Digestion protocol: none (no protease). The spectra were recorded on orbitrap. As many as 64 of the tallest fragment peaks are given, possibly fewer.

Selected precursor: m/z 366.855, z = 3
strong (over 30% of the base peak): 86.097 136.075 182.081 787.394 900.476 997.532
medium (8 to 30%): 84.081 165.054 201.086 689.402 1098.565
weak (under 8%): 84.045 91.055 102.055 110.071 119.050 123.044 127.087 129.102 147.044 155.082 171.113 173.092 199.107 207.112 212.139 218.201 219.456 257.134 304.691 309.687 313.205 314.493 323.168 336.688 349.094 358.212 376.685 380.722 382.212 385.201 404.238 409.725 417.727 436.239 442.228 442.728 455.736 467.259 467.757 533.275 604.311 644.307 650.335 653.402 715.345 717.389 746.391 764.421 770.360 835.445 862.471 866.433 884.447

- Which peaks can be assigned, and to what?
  [(84.045, "Imm-E-18"), (84.081, "Imm-K-17"), (86.097, "Imm-L/I"), (102.055, "Imm-E"), (136.075, "Imm-Y"), (182.081, "y1"), (212.139, "b2-64"), (404.238, "b3"), (533.275, "b4"), (653.402, "b6-64"), (689.402, "a6"), (717.389, "b6")]

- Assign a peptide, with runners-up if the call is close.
  KM(ox)KEIAEAY 95%

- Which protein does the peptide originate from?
  Heat shock-related 70 kDa protein 2 (HSPA2, P54652), residues 127 to 135 (not unique: other genes encoding it, 2).

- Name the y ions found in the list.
  y1.

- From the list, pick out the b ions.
  b3, b4 and b6.